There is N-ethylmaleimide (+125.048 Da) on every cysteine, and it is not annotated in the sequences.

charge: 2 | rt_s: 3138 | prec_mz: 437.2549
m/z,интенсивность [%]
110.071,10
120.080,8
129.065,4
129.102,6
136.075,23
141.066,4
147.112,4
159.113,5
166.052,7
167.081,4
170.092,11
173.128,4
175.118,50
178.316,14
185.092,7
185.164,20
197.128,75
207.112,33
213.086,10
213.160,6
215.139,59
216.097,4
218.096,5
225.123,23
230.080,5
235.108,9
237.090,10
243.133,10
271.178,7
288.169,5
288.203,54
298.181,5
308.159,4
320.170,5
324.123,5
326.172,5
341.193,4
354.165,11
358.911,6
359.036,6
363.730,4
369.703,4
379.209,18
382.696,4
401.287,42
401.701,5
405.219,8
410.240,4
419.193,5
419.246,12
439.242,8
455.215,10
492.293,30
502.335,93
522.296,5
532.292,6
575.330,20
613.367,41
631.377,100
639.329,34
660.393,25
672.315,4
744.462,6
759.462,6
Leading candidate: ELETLLR
Estimated confidence: 0.65
Next best: EIETLIR (0.35)
Leucine and isoleucine cannot be told apart here.
Peaks accounted for for the leading candidate: 631.377 [y5]; 502.335 [y4]; 215.139 [a2]; 288.203 [y2]; 175.118 [y1]; 401.287 [y3]; 613.367 [y5-18]; 225.123 [b2-18]; 354.165 [b3-18]; 455.215 [b4-18]; 243.133 [b2]; 271.178 [y2-17]; 744.462 [y6]; 363.730 [y6-18^2]

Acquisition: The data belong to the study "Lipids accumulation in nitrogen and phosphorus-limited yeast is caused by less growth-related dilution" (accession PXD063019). Organisms in this study: Yarrowia lipolytica and Rhodotorula toruloides. The sample: strain: IFO0880; material: cells; method: label-free data-dependent acquisition, Orbitrap Fusion Lumos. Peptides were generated by digestion with trypsin. These are HCD spectra.